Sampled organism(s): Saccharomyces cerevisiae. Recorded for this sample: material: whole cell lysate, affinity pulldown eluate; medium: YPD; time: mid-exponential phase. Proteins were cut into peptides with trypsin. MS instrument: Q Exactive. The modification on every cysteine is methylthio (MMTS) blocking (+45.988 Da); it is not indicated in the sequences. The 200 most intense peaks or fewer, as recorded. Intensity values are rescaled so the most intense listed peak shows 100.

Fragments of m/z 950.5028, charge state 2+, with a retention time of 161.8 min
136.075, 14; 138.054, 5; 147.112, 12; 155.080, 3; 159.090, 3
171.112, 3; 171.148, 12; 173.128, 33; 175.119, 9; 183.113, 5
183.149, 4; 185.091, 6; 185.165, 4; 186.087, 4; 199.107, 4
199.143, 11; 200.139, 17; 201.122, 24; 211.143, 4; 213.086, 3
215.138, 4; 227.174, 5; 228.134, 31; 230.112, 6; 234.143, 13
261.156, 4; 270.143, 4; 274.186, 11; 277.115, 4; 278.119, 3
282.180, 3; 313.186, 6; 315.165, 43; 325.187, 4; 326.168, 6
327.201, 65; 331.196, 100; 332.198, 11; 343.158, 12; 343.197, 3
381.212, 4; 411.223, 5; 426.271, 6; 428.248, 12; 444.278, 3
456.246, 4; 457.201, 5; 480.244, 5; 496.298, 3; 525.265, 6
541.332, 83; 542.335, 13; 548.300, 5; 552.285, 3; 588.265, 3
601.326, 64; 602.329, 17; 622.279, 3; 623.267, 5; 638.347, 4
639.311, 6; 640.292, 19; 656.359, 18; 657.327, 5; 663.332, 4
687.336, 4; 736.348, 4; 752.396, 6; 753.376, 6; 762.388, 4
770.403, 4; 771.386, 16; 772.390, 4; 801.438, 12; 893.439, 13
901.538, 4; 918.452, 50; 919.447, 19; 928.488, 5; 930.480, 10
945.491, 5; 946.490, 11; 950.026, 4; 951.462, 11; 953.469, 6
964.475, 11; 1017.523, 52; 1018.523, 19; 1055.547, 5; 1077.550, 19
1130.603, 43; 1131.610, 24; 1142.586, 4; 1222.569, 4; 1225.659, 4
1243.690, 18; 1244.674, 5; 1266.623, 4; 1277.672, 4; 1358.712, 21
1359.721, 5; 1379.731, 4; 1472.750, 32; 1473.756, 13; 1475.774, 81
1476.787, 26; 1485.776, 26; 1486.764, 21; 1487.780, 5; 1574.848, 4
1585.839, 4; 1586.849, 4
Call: SLNLNDLLVFDDPLPSK (high)
Modifications: none
Calculated monoisotopic mass: 1898.9989 Da
Precursor error: -4.2 ppm
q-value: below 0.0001
Protein: Probable serine/threonine-protein kinase HSL1 (HSL1, P34244)
Observed mass: 1898.991 Da
Assigned peaks: y1 147.11 | y2 234.14 | y3 331.20 | y4 444.28 | y5 541.33 | y6 656.36 | y7 771.39 | y8 918.45 | y9 1017.52 | y10 1130.60 | y11 1243.69 | y12 1358.71 | y13 1472.75 | y14 1585.84 | b2 201.12 | b3 315.17 | b4 428.25 | b7 770.40 | y3-H2O 313.19 | y4-H2O 426.27 | y6-H2O 638.35 | b2-H2O 183.11 | b4-NH3 411.22 | b5-NH3 525.27 | b6-H2O 639.31 | b6-NH3 640.29 | b7-H2O 752.40 | b7-NH3 753.38 | a2 173.13 | int PL-CO 183.15 | int PS 185.09 | int LN-CO 200.14 | int PL 211.14 | int DP 213.09 | int LL 227.17 | int LN 228.13 | int DPL 326.17 | int LND 343.16 | int LNDL 456.25 | int NLND 457.20 | y3 isotope 332.20 | y5 isotope 542.34 | y7 isotope 772.39 | y8 isotope 919.45 | y9 isotope 1018.52 | y10 isotope 1131.61 | y12 isotope 1359.72 | y13 isotope 1473.76 | y14 isotope 1586.85
Looks chimeric with: ANFDEFESALNNKNDLVHCPSITLFESIPTEVR (4+), giving y1 175.12 | b2 186.09 | y2 274.19 | y5 601.33 | y7 801.44 | y8 930.48 | y9 1077.55